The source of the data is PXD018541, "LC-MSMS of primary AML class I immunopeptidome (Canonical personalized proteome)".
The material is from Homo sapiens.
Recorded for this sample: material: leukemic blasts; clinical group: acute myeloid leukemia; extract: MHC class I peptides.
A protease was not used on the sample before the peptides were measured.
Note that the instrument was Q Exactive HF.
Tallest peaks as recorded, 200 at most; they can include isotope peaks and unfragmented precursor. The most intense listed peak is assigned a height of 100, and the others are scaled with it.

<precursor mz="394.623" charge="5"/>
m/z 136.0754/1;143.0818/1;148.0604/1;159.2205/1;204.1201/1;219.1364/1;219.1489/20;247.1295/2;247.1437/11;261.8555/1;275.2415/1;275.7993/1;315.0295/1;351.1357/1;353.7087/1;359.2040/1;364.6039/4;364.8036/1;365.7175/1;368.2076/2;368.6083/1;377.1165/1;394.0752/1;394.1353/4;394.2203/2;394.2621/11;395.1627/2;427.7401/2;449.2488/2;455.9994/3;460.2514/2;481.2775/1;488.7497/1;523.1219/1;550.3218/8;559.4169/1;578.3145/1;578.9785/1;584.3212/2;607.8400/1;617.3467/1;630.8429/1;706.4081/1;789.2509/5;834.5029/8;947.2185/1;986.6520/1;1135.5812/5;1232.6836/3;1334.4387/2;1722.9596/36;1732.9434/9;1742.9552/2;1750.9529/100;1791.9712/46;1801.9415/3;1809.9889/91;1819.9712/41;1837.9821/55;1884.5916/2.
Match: HRNGIKKPRSQRYESL (confidence 90%)
Modifications: none | Molecular formula: C84H141N31O24 | Calculated monoisotopic mass: 1968.0766 Da | Cleavages seen: 5 of 15 | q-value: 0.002 | Protein: Large ribosomal subunit protein eL29 (RPL29, P47914) | Residues: 17-32 | Species: Homo sapiens
What each peak is:
- 1135.5812: y9
- 578.3145: b5
- 706.4081: b6
- 353.7087: b6 2+
- 834.5029: b7
- 1750.9529: b14
- 584.3212: b14 3+
- 1837.9821: b15
- 1732.9434: b14-H2O
- 1819.9712: b15-H2O
- 550.3218: a5
- 1722.9596: a14
- 1809.9889: a15
- 136.0754: imm. Y